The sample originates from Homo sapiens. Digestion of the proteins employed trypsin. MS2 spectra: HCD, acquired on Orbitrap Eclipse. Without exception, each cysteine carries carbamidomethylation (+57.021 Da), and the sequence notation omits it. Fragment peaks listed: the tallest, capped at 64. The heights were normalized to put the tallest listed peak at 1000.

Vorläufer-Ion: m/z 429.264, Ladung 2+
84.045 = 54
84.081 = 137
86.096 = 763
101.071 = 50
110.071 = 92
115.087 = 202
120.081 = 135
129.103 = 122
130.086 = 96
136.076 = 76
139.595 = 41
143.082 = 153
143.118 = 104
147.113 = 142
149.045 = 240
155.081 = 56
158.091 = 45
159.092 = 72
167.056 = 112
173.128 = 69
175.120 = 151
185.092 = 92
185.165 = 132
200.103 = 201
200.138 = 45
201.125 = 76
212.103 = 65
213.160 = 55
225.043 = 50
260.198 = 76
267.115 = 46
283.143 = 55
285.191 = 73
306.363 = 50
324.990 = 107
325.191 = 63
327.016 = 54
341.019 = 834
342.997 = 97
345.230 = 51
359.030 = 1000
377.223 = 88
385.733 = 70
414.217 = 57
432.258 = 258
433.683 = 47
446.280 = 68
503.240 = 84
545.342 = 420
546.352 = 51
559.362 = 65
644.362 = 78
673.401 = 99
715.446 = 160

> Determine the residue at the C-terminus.
Arginine, written R.

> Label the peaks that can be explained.
175.120 y1 +R, 345.230 y3 +GL, 432.258 y4 +S, 545.342 y5 +L, 715.446 y7 +GL, 143.082 b2 +AA, 200.103 b3 +G, 158.091 y1-17, 115.087 a2, 86.096 immonium L/I

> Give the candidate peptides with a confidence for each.
AAGLLSGLR
Confidence: very strong

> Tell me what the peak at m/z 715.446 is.
The peak at m/z 715.446 is y7: the last 7 residues (GLLSGLR), charge 1+.

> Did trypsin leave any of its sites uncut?
No, none.

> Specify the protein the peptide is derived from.
Neuropeptide B (NPB, Q8NG41), residues 40 to 48.

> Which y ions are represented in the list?
y1, y3, y4, y5 and y7.